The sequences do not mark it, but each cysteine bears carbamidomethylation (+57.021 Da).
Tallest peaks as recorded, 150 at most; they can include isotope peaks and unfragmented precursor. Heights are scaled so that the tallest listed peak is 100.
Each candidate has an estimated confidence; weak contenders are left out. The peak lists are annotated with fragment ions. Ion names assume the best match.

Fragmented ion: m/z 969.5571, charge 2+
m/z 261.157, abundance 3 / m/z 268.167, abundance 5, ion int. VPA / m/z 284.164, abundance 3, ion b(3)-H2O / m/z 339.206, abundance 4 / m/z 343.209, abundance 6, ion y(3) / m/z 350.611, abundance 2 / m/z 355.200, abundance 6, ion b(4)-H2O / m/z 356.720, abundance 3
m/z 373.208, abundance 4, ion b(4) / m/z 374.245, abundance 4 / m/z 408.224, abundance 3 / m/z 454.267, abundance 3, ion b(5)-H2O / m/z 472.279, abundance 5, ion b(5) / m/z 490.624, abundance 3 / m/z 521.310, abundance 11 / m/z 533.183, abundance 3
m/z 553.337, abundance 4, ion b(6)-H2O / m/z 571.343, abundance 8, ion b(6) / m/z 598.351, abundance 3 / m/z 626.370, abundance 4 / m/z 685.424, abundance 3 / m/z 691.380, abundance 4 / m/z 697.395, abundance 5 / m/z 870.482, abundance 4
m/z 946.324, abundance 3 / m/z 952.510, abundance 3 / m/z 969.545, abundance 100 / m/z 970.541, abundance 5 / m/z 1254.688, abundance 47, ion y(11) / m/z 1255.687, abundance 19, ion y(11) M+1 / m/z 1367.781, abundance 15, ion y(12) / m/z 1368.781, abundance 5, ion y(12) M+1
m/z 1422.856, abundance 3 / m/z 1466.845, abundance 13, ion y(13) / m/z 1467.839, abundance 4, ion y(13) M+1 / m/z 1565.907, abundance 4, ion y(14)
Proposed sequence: SLTAVVLPTWELVSVPAR
Match confidence: fairly high
Modified residues: none | Formula: C90H148N22O25 | Monoisotopic mass: 1937.0986 Da | Precursor error: +0.5 ppm | Cleavages seen: 5 of 17 | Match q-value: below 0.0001 | Protein: Ser/Thr protein phosphatase family protein (MXAN_1509, Q1DC62) | Species: Myxococcus xanthus | Observed mass: 1937.100 Da | Stretches of unproven order: S1-A4, P8-V15, P16-R18

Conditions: The sample comes from Myxococcus xanthus DK 1622. Conditions of this sample: strain: DK1622 background; material: cells. Digestion of the proteins employed trypsin. Spectra from Orbitrap Exploris 480, fragmentation method HCD.